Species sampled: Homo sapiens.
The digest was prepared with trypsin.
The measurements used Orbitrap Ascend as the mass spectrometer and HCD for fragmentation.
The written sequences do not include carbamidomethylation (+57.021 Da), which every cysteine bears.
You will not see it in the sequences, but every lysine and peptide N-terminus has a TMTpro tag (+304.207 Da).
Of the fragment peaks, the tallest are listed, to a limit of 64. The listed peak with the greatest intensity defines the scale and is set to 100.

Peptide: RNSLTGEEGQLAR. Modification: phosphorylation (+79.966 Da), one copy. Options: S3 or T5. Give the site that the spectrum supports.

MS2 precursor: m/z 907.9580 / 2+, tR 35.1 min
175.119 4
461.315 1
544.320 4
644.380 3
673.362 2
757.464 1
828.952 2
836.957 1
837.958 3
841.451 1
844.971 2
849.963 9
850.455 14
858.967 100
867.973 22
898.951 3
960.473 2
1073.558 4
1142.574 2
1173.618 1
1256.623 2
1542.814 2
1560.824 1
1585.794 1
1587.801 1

Answer: S3 (RNS(+79.97)LTGEEGQLAR). Placement on S3 fits y9 at 960.473 and y10 at 1073.558; placement on T5 does not.

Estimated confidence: 0.99
Fragment assignments: y1 at 175.12; b1 at 461.32; y5 at 544.32; b3-H3PO4 at 644.38; y6 at 673.36; b4-H3PO4 at 757.46; parent-H3PO4++ at 858.97; parent-H2O++ at 898.95; y9 at 960.47; y10 at 1073.56; b8-H3PO4 at 1173.62; y12-H3PO4 at 1256.62; b12-H3PO4 at 1542.81